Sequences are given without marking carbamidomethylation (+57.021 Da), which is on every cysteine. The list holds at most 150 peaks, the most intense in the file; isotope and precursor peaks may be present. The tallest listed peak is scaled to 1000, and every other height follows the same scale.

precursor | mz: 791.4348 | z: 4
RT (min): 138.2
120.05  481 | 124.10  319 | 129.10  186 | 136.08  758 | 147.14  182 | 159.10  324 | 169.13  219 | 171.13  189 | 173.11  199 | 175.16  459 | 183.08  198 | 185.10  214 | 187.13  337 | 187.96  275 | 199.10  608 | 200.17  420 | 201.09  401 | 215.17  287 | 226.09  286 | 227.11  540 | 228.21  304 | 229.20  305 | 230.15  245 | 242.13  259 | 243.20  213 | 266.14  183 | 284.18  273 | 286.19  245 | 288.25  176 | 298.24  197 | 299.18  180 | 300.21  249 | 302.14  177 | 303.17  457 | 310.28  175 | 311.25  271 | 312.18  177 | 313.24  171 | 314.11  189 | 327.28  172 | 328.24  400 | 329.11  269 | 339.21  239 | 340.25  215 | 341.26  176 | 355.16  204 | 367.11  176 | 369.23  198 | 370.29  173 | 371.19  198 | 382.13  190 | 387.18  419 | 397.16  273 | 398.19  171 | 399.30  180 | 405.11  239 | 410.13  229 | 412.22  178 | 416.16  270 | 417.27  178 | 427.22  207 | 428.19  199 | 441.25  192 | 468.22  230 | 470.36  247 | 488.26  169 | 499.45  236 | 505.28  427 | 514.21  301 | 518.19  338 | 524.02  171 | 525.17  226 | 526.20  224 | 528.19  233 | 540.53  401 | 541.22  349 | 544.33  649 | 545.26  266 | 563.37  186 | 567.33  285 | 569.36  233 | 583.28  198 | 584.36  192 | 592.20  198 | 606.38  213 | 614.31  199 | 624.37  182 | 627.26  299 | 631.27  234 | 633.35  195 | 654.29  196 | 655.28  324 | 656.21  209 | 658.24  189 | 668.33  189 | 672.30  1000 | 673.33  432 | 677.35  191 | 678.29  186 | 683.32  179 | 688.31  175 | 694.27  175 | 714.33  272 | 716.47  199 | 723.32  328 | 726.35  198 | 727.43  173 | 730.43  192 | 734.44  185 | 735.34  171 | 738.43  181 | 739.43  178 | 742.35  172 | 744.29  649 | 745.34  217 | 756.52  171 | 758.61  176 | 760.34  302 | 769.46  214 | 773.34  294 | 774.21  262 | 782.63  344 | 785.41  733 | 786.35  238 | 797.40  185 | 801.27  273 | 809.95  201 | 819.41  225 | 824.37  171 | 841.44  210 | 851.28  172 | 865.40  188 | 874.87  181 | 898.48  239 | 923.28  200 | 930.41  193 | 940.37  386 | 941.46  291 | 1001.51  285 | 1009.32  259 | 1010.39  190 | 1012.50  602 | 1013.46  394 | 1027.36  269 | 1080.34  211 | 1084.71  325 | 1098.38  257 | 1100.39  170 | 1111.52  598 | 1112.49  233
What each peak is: 175.16 -> y1 | 303.17 -> y2 | 416.16 -> y3 | 544.33 -> y4 | 672.30 -> y5 | 785.41 -> y6 | 898.48 -> y7 | 1012.50 -> y8 | 1111.52 -> y9 | 227.11 -> b2 | 744.29 -> b6 | 841.44 -> b7 | 940.37 -> b8 | 1027.36 -> b9 | 654.29 -> y5-H2O | 199.10 -> a2 | 545.26 -> y4 iso1 | 673.33 -> y5 iso1 | 745.34 -> b6 iso1 | 786.35 -> y6 iso1 | 941.46 -> b8 iso1 | 1013.46 -> y8 iso1 | 1112.49 -> y9 iso1
Proposed peptide: LIICDEPVSALDVSIQAQVVNLLQQLQR, almost certain
Modified residues: only the fixed ones | Theoretical neutral mass: 3161.7118 Da | Precursor mass error: -0.5 ppm | Matched intensity: 25% | Measured neutral mass: 3161.710 Da

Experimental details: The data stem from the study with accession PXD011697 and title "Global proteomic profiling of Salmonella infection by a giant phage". The sample was taken from Salmonella phage SPN3US. Sample details: material: cells; medium: M9CA medium with glucose. Proteolysis: trypsin. These spectra were measured on Orbitrap Fusion Lumos. Fragments were measured at unit resolution, so match them within 0.5 m/z.